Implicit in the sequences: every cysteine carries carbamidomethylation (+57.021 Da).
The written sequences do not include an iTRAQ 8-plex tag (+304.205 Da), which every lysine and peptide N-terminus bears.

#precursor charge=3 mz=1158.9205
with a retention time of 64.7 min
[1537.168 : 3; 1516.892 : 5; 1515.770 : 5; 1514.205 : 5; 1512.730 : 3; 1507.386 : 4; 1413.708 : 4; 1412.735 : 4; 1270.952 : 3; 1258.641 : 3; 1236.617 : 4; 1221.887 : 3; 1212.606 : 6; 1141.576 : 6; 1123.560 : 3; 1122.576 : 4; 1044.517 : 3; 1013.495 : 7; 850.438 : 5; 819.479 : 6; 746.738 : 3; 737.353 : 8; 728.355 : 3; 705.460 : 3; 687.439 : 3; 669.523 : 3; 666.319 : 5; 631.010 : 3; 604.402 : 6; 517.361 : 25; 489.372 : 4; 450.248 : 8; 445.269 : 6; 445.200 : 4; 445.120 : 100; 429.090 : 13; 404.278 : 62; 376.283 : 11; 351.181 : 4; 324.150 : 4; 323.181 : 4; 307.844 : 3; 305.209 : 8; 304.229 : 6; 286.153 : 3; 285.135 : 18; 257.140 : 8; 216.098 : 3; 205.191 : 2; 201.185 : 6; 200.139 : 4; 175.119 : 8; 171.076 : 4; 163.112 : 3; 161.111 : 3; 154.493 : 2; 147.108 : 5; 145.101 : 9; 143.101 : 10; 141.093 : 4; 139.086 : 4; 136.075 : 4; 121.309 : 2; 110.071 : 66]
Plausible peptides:
* VLSTNTSDNIGGVHFTDSLAQYLASEFQR (confidence 99%)
PTMs: only the fixed ones | Chemical formula: C145[13C]7H236N41[15N]O51 | Error: +0.8 ppm | Explained intensity: 55% | Bond coverage: 16 of 28 | Observed mass: 3473.740 Da | Order not fixed by the main ion series: T6-D8, I10-D17, S18-L19, S25-E26, F27-Q28
Interpreted peaks: 110.071 is Imm-H; 136.075 is Imm-Y; 175.119 is y1+; 216.098 is TN internal; 257.140 is HF-CO internal; 285.135 is HF internal; 286.153 is y2-NH3+; 305.209 is whole tag; 351.181 is GGVH internal; 376.283 is a1+; 404.278 is b1+; 450.248 is y3+; 489.372 is a2+; 517.361 is b2+; 604.402 is b3+; 666.319 is y5+; 687.439 is b4-H2O+; 705.460 is b4+; 737.353 is y6+; 819.479 is b5+; 850.438 is y7+; 1013.495 is y8+; 1122.576 is b8+; 1123.560 is y9-H2O+; 1141.576 is y9+; 1212.606 is y10+; 1236.617 is b9+; 1412.735 is y12+

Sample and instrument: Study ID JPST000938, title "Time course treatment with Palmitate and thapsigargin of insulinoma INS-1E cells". The specimen is from Rattus rattus. Sample conditions: material: INS-1E insulinoma cells; strain: INS-1E. Protease used: trypsin. Mass spectrometer: LTQ Orbitrap Velos. Fragmentation method: HCD.